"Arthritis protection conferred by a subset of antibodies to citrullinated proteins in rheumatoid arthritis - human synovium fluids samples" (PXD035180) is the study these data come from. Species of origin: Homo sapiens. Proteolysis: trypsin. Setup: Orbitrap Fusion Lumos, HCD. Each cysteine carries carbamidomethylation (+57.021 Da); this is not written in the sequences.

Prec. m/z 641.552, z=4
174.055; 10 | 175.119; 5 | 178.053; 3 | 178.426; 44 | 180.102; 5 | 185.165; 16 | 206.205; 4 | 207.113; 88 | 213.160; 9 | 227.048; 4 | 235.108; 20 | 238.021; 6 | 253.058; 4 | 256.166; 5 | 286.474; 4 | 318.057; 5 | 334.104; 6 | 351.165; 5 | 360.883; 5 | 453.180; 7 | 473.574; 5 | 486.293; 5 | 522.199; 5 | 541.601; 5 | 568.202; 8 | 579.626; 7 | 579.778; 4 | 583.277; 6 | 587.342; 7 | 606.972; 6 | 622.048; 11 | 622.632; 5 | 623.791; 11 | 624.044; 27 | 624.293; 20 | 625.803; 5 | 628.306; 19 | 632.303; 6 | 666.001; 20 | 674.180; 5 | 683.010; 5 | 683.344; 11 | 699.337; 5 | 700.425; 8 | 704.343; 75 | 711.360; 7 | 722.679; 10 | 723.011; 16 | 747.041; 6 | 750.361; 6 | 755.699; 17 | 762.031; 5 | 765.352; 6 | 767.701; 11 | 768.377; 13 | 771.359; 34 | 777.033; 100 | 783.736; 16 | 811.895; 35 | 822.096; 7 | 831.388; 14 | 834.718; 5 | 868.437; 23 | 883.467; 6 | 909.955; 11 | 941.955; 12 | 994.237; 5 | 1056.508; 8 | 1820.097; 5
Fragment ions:
777.033,y18^3
207.113,a2
704.343,y17^3
811.895,y13^2
624.044,y19^4+i
868.437,y14^2
666.001,y16^3
235.108,b2
624.293,y19^4+2i
628.306,y15^3
831.388,y19^3
768.377,y12^2
941.955,y15^2
909.955,y15-64^2
623.791,y19^4
568.202,b4
711.360,y11^2
453.180,b3
334.104,W[+31.9898]D internal
541.601,y13^3
175.119,y1
Putative peptide: AYW[+31.9898]DIM[+15.9949]ISNHQNSNRYLYAR
Match confidence: fairly confident, 90%
Modifications: dioxidation on W3 and oxidation on M6 | Formula: C112H163N33O35S | Calculated monoisotopic mass: 2562.1710 Da | Bond coverage: 10 of 19 | Protein's organism: Homo sapiens